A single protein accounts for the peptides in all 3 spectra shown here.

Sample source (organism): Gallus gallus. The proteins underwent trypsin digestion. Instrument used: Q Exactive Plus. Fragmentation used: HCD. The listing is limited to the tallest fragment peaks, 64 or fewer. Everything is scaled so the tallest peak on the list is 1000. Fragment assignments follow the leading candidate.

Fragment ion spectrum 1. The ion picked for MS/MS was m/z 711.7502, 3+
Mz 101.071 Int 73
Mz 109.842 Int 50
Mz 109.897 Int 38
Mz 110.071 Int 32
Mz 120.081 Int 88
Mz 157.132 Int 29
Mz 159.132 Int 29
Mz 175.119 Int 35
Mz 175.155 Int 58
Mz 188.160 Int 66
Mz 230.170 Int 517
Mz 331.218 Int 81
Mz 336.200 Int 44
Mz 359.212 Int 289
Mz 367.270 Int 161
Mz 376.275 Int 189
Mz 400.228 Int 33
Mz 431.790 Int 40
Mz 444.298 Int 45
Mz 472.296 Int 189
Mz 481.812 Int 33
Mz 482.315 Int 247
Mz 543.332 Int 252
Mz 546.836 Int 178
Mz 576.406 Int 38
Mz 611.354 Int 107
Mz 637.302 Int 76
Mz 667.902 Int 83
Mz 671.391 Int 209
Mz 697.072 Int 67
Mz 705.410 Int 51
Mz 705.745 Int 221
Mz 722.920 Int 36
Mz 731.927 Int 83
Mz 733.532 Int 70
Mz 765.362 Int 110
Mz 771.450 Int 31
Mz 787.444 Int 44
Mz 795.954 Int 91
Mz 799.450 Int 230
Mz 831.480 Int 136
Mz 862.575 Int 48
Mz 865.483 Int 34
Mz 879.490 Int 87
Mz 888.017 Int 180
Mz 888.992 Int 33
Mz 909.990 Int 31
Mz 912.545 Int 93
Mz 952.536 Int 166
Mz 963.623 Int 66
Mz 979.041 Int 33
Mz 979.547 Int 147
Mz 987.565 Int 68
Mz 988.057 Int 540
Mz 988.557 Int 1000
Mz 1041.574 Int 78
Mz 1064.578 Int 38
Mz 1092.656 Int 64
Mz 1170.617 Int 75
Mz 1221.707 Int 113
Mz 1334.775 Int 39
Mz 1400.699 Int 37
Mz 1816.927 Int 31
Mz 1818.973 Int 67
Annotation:
101.071	Imm-Q
230.170	whole tag
331.218	a1
359.212	b1
367.270	y2 2+
376.275	y1
431.790	y3 2+
444.298	a2
472.296	b2
482.315	y4 2+
543.332	b3
546.836	y5 2+
611.354	y6 2+
667.902	y7 2+
671.391	b4
705.745	precursor-H2O 3+
722.920	y8-H2O 2+
731.927	y8 2+
733.532	y2
771.450	a5
787.444	y9-NH3 2+
795.954	y9 2+
799.450	b5
831.480	y10 2+
862.575	y3
879.490	b11 2+
888.017	y11 2+
963.623	y4
1041.574	b7
1092.656	y5
1170.617	b8
1221.707	y6
1400.699	b10
Possible peptides: {"(tmt)-ELAQQIEETEK(tmt)K(tmt)": 0.99}

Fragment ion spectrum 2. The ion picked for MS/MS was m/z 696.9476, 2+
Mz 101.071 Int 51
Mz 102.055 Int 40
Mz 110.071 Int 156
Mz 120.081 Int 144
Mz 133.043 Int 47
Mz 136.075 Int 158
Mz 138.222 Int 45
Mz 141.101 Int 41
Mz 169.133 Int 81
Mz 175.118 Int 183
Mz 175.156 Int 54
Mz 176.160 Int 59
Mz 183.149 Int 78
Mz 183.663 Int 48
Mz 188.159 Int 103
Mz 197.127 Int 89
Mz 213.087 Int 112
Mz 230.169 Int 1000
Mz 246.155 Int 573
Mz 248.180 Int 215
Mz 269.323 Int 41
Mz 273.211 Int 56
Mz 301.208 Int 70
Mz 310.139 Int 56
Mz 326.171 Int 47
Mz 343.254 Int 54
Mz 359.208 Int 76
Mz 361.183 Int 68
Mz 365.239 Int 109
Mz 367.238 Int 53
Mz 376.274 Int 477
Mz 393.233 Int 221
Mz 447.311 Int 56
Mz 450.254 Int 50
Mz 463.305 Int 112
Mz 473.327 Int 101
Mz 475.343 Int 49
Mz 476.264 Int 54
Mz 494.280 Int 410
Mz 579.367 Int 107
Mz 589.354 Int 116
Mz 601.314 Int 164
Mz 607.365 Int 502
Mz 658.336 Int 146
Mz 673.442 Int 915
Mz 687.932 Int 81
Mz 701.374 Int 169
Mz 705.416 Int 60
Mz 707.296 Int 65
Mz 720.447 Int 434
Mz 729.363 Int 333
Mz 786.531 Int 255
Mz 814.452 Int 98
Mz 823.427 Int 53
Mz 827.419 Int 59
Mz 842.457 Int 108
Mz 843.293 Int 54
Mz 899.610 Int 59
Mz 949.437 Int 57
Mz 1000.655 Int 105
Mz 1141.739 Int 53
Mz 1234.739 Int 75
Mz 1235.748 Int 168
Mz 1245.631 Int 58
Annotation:
136.075	Imm-Y
230.169	whole tag
365.239	a1
376.274	y1
393.233	b1
463.305	y2
476.264	b2-H2O
494.280	b2
579.367	a3
589.354	b3-H2O
607.365	b3
673.442	y4
687.932	precursor-H2O 2+
720.447	b4
786.531	y5
899.610	y6
1000.655	y7
Possible peptides: {"(tmt)-YTIIPLSK(tmt)": 0.99}

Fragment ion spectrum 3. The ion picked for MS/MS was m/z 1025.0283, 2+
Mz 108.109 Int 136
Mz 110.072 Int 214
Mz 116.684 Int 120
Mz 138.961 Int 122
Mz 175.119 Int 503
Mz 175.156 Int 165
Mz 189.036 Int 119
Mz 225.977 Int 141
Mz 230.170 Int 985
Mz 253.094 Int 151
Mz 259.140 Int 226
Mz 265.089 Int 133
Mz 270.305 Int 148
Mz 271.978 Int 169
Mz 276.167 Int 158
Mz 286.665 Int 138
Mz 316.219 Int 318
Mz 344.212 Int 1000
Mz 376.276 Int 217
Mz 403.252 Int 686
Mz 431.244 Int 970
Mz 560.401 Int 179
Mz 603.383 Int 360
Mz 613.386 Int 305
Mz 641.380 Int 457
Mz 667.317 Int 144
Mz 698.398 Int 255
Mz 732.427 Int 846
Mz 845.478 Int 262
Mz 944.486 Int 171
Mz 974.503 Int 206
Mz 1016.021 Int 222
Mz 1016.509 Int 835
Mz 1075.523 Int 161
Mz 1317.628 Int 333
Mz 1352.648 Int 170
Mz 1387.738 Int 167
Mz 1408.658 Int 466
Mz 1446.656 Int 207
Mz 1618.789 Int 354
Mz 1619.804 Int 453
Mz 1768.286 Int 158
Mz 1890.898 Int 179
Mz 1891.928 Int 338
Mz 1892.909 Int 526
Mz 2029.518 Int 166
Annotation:
175.119	y1
230.170	whole tag
259.140	y2-NH3
276.167	y2
316.219	a1
344.212	b1
403.252	a2
431.244	b2
603.383	y5
613.386	a4
641.380	b4
667.317	y11-H2O 2+
698.398	b5
732.427	y6
845.478	b6
944.486	y8-NH3
974.503	b7
1016.021	precursor-H2O 2+
1016.509	precursor-NH3 2+
1075.523	y9
1317.628	b10
1408.658	y12
1446.656	b11
1618.789	y14
1619.804	y14 isotope
Possible peptides: {"(tmt)-NSPLGFENNDEITITR": 0.99}

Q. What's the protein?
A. Structural maintenance of chromosomes protein 2 (SMC2, Q90988).

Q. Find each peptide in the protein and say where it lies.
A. NSPLGFENNDEITITR (90-105), ELAQQIEETEKK (276-287), YTIIPLSK (573-580).

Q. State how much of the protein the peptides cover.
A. 36 of its 1189 residues (3%).